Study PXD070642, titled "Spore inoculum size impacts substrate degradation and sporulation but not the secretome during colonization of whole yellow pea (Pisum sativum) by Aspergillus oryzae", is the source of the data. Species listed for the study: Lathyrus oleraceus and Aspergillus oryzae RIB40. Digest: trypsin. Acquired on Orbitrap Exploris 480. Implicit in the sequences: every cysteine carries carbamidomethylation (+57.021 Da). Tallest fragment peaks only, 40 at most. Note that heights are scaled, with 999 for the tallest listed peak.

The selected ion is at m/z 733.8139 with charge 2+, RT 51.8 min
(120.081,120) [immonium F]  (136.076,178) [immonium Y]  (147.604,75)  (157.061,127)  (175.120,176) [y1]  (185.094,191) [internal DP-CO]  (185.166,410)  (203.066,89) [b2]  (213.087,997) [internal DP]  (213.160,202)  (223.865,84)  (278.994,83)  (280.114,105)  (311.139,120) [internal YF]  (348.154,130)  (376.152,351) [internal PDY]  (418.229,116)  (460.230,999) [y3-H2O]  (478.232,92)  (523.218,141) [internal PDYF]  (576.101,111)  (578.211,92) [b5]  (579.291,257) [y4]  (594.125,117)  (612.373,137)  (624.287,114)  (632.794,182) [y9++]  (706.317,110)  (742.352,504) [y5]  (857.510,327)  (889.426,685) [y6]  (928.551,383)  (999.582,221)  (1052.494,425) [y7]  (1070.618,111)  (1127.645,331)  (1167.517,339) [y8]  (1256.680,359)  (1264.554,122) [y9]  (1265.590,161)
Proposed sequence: SDPDYFYTW[+15.9949]TR (70%)